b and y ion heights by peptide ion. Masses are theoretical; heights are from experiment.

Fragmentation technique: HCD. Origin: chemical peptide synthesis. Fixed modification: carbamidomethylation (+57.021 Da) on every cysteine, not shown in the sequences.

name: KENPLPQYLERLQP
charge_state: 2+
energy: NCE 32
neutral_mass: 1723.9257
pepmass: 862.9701
mz_values: [116.07, 258.14, 372.19, 469.24, 513.31, 572.31, 582.32, 642.36, 677.38, 684.87, 734.40, 741.41, 755.44, 805.44, 918.50, 1046.56, 1143.62, 1256.70, 1353.75]
intensity_values: [77, 50, 249, 30, 76, 89, 306, 57, 35, 23, 28, 47, 60, 220, 71, 79, 999, 65, 208]
ion: ["y1", "b2", "b3", "b4", "y4", "y9^2", "b5", "y5", "y11^2", "b11^2", "y12^2", "b12^2", "y6", "b13^2", "y7", "y8", "y9", "y10", "y11"]

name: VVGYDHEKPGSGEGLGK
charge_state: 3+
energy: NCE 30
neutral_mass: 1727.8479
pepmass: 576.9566
mz_values: [147.11, 159.11, 199.14, 204.13, 256.17, 317.22, 374.24, 401.21, 419.23, 465.26, 513.26, 529.78, 534.26, 560.30, 598.31, 647.34, 655.82, 671.31, 678.31, 704.36, 737.35, 765.86, 800.36, 801.41, 815.40, 928.45, 929.51, 1058.55]
intensity_values: [40, 7, 144, 44, 26, 10, 33, 69, 7, 10, 6, 7, 13, 15, 117, 15, 66, 10, 9, 30, 39, 999, 11, 153, 241, 18, 41, 20]
ion: ["y1", "y3^2", "b2", "y2", "b3", "y3", "y4", "y9^2", "b4", "y10^2", "b9^2", "y11^2", "b5", "y6", "y12^2", "y7", "y13^2", "b6", "b13^2", "y8", "y14^2", "y15^2", "b7", "y9", "y16^2", "b8", "y10", "y11"]

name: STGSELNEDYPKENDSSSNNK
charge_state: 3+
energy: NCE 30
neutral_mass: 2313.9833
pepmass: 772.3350
mz_values: [131.08, 147.11, 189.09, 246.11, 261.16, 333.14, 375.20, 462.23, 549.26, 561.75, 610.28, 636.29, 691.81, 749.33, 751.32, 813.85, 865.36, 870.87, 927.41, 991.93, 994.41, 1035.45, 1063.96, 1122.50, 1219.55, 1382.62, 1497.65, 1626.69]
intensity_values: [46, 93, 706, 52, 139, 89, 77, 87, 94, 88, 579, 303, 358, 277, 107, 288, 213, 815, 735, 334, 236, 299, 999, 88, 588, 132, 82, 40]
ion: ["y2^2", "y1", "b2", "b3", "y2", "b4", "y3", "y4", "y5", "y10^2", "y11^2", "y6", "y12^2", "y13^2", "y7", "y14^2", "y8", "y15^2", "y16^2", "y17^2", "y9", "y18^2", "y19^2", "y10", "y11", "y12", "y13", "y14"]

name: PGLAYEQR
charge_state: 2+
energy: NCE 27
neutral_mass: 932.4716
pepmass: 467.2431
mz_values: [155.08, 175.12, 268.17, 303.18, 339.20, 432.22, 502.27, 595.28, 666.32, 779.40, 836.43]
intensity_values: [847, 251, 560, 298, 276, 215, 139, 787, 820, 474, 999]
ion: ["b2", "y1", "b3", "y2", "b4", "y3", "b5", "y4", "y5", "y6", "y7"]

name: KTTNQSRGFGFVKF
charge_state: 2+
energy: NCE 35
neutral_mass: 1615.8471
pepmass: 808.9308
mz_values: [166.09, 230.15, 294.18, 331.20, 393.25, 539.28, 612.81, 662.34, 726.39, 801.43, 816.43, 873.45, 1020.52, 1044.56, 1077.54, 1172.62, 1224.61, 1286.66, 1323.68, 1387.71, 1488.76]
intensity_values: [71, 102, 999, 51, 81, 141, 392, 219, 239, 73, 44, 42, 64, 93, 100, 60, 244, 57, 228, 75, 64]
ion: ["y1", "b2", "y2", "b3", "y3", "b10^2", "b11^2", "b12^2", "b13^2", "y7", "b7", "b8", "b9", "y9", "b10", "y10", "b11", "y11", "b12", "y12", "y13"]

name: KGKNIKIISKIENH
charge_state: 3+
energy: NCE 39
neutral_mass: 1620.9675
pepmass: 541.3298
mz_values: [156.08, 186.12, 270.12, 314.22, 320.67, 335.22, 364.19, 391.77, 399.16, 420.73, 428.26, 512.25, 541.35, 640.34, 669.44, 727.37, 782.52, 840.46, 953.54]
intensity_values: [999, 192, 219, 75, 25, 35, 42, 75, 114, 26, 21, 139, 204, 75, 121, 230, 61, 105, 55]
ion: ["y1", "b2", "y2", "b3", "y5^2", "b6^2", "y6^2", "b7^2", "y3", "y7^2", "b4", "y4", "b5", "y5", "b6", "y6", "b7", "y7", "y8"]

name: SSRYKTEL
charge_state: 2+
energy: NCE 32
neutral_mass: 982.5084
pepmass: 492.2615
mz_values: [132.10, 175.07, 261.14, 311.67, 331.17, 362.19, 362.19, 426.71, 448.75, 490.29, 494.24, 622.33, 653.35, 723.38, 809.45, 852.42, 896.48]
intensity_values: [186, 61, 59, 42, 568, 387, 387, 678, 32, 36, 206, 999, 36, 212, 38, 201, 16]
ion: ["y1", "b2", "y2", "b5^2", "b3", "y3", "b6^2", "b7^2", "y7^2", "y4", "b4", "b5", "y5", "b6", "y6", "b7", "y7"]

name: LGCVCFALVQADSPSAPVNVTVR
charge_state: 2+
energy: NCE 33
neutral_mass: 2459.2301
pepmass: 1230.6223
mz_values: [175.12, 274.19, 331.14, 375.24, 430.21, 474.30, 588.35, 590.24, 687.41, 737.31, 784.47, 808.35, 855.50, 921.43, 942.54, 1020.50, 1039.59, 1126.62, 1148.56, 1241.65, 1312.69, 1440.74, 1539.81, 1652.90, 1723.93, 1871.00]
intensity_values: [171, 61, 357, 266, 107, 87, 162, 50, 23, 54, 686, 330, 140, 190, 72, 102, 720, 899, 38, 419, 617, 999, 569, 275, 173, 42]
ion: ["y1", "y2", "b3", "y3", "b4", "y4", "y5", "b5", "y6", "b6", "y7", "b7", "y8", "b8", "y9", "b9", "y10", "y11", "b10", "y12", "y13", "y14", "y15", "y16", "y17", "y18"]

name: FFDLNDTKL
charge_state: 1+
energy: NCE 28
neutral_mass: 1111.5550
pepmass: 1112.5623
mz_values: [260.20, 361.24, 410.17, 476.27, 523.26, 590.31, 703.40, 752.33, 818.43, 853.37, 981.47]
intensity_values: [183, 242, 999, 297, 162, 545, 585, 605, 390, 415, 298]
ion: ["y2", "y3", "b3", "y4", "b4", "y5", "y6", "b6", "y7", "b7", "b8"]

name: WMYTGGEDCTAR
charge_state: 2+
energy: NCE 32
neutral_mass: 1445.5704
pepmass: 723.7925
mz_values: [175.12, 246.16, 318.13, 347.20, 433.18, 481.19, 483.70, 507.23, 565.23, 582.24, 622.26, 751.30, 808.33, 865.35, 966.39, 1129.46, 1260.50]
intensity_values: [99, 30, 358, 30, 9, 55, 21, 270, 26, 10, 136, 54, 185, 628, 734, 999, 228]
ion: ["y1", "y2", "b2", "y3", "y8^2", "b3", "y9^2", "y4", "y10^2", "b4", "y5", "y6", "y7", "y8", "y9", "y10", "y11"]

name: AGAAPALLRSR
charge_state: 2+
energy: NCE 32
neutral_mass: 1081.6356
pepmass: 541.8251
mz_values: [129.07, 175.12, 200.10, 262.15, 271.14, 322.71, 368.19, 406.76, 418.25, 439.23, 442.28, 477.80, 506.31, 531.34, 552.31, 644.42, 715.46, 812.51, 821.50, 883.55, 908.53]
intensity_values: [90, 140, 839, 80, 242, 22, 31, 999, 37, 35, 295, 151, 161, 64, 21, 59, 67, 594, 50, 41, 58]
ion: ["b2", "y1", "b3", "y2", "b4", "y5^2", "b5", "y7^2", "y3", "b6", "y8^2", "y9^2", "y10^2", "y4", "b7", "y5", "y6", "y7", "b9", "y8", "b10"]

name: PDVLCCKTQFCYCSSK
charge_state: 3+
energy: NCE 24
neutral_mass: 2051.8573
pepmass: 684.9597
mz_values: [147.11, 213.09, 312.16, 425.24, 734.80, 804.30, 814.82, 871.36, 873.40, 920.90, 951.37, 978.41, 1180.48]
intensity_values: [441, 699, 484, 220, 294, 191, 961, 999, 280, 685, 250, 754, 202]
ion: ["y1", "b2", "b3", "b4", "y11^2", "y6", "y12^2", "y13^2", "b7", "y14^2", "y7", "y15^2", "y9"]

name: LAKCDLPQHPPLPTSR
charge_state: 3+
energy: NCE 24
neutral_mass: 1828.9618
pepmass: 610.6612
mz_values: [175.12, 185.13, 313.22, 335.70, 384.22, 452.75, 460.25, 473.25, 532.27, 565.31, 580.80, 588.28, 621.85, 629.32, 670.39, 679.36, 685.87, 701.37, 759.38, 767.44, 823.43, 926.48, 1063.54]
intensity_values: [88, 142, 43, 38, 999, 95, 79, 93, 406, 235, 83, 153, 285, 53, 196, 148, 33, 147, 500, 622, 184, 120, 186]
ion: ["y1", "b2", "b3", "y6^2", "y7^2", "y8^2", "y4", "b4", "b9^2", "y10^2", "b10^2", "b5", "y11^2", "b11^2", "y6", "y12^2", "b12^2", "b6", "y13^2", "y7", "y14^2", "b8", "b9"]